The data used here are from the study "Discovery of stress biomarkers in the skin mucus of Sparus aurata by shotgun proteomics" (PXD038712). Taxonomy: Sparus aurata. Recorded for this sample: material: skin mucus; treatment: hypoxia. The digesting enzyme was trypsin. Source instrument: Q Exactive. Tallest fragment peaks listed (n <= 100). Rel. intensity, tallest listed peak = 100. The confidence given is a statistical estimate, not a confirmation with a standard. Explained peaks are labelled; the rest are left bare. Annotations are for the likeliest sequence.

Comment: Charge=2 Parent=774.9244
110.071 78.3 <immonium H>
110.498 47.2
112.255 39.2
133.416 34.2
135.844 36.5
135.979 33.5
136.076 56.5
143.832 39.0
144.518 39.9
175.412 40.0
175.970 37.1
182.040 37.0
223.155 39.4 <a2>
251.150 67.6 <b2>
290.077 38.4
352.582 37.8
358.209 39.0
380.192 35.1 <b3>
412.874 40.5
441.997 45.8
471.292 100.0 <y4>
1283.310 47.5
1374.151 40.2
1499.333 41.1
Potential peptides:
1. HLETAVEGLQPQVK	toss-up
Measured neutral mass: 1547.834 Da